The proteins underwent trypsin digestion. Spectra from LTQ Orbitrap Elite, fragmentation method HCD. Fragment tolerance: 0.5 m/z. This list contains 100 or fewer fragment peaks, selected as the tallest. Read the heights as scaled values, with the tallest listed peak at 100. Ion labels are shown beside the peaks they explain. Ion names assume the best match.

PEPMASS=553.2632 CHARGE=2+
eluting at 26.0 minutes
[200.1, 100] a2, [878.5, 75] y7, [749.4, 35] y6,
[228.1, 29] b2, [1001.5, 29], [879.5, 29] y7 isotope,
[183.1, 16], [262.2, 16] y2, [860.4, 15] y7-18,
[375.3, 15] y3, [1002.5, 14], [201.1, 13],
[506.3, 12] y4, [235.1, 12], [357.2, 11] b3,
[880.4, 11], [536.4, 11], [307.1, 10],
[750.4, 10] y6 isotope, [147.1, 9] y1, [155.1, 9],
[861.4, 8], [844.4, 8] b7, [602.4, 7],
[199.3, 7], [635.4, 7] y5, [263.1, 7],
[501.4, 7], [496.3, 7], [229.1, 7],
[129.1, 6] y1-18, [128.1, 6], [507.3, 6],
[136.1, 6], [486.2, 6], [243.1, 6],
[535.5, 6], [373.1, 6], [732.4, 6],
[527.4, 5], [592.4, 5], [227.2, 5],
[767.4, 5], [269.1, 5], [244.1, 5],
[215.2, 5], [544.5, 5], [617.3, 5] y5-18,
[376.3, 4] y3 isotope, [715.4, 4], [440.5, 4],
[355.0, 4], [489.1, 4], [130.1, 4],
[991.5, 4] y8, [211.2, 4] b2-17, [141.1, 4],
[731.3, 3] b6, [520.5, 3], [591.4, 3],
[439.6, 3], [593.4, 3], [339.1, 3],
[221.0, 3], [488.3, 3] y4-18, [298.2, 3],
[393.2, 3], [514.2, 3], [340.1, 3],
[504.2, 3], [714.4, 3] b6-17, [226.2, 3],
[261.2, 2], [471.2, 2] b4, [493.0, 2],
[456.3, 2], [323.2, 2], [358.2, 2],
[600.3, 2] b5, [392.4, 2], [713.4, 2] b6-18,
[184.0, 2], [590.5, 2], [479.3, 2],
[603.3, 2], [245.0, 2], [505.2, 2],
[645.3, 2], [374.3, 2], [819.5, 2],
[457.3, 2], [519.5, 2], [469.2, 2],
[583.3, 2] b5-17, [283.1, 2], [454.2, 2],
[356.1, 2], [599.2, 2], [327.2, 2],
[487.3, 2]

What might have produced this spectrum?
NLENEMLDK
P(correct): 99%
Other contenders: nothing close

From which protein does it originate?
Hydro-lyase, Fe-S type, tartrate/fumarate subfamily, alpha subunit (Ccel_2422, B8I5L6, Ruminiclostridium cellulolyticum), residues 222 to 230.